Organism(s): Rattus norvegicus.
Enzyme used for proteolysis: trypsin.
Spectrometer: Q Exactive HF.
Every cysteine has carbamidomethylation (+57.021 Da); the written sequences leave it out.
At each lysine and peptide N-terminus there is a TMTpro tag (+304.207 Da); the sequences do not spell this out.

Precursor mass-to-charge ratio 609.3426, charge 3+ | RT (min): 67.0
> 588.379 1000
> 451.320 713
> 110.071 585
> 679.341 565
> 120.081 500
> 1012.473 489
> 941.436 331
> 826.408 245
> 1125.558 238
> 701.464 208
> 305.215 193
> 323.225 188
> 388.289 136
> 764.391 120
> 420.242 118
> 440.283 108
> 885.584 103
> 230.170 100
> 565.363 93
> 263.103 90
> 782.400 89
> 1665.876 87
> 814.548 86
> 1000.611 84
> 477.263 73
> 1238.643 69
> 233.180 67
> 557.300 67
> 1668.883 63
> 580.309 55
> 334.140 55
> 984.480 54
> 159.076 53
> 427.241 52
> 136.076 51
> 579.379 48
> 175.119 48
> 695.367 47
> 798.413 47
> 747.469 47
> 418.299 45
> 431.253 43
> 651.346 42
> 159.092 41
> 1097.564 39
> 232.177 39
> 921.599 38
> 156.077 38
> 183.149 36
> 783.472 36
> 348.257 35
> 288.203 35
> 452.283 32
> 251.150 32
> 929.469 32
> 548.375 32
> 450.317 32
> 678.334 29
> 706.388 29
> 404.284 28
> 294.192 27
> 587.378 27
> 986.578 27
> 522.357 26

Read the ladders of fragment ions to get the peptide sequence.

The precursor is at m/z 609.3426, its charge is 3+, and its neutral mass is 1825.006 Da.

y-ion series, C-terminus onward, starting at 19.018 (water plus a proton):
y1 451.320: +432.302 = K(+304.21)
y2 588.379: +137.059 = H
y3 701.464: +113.085 = L/I
y4 814.548: +113.084 = L/I
y5 885.584: +71.036 = A
y6 1000.611: +115.027 = maybe D
From the end of the y ladder to the whole peptide (MH+): 825.40 = a stretch of undetermined residues

With a proton (1.007) as the starting point, the b ladder from the N-terminus reads:
b1 420.242: +419.235 = D with the terminal +304.21
b2 477.263: +57.021 = G
b4 679.341: +202.078 = a gap that fits A + M, or D + S, or T + T (order open)
b5 826.408: +147.067 = F
b6 941.436: +115.028 = maybe D
b7 1012.473: +71.037 = A
b8 1125.558: +113.085 = L/I
b9 1238.643: +113.085 = L/I
Gap from the last b ion to MH+ - H2O: 569.36 = a gap that fits H + K(+304.21) (order open)

Putting the steps together: DG(202.078 Da)F(115.028 Da)ALLHK. This is not a full sequence. Leu and Ile weigh the same, so both are written L.

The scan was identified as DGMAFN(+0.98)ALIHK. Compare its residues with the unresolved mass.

202.078 = MA (calculated 202.078)
115.028 = N(+0.98) (calculated 115.027)
Peptide mass: 1825.005 Da (calculated).

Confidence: firm
Fragment assignments: [(110.071, "imm H"), (120.081, "imm F"), (251.150, "internal IH"), (263.103, "internal FN(+0.98)"), (305.215, "intact tag"), (334.140, "internal AFN(+0.98)"), (420.242, "b1"), (451.320, "y1"), (477.263, "b2"), (580.309, "a3"), (588.379, "y2"), (651.346, "a4"), (679.341, "b4"), (701.464, "y3"), (798.413, "a5"), (814.548, "y4"), (826.408, "b5"), (885.584, "y5"), (941.436, "b6"), (984.480, "a7"), (1000.611, "y6"), (1012.473, "b7"), (1097.564, "a8"), (1125.558, "b8"), (1238.643, "b9")]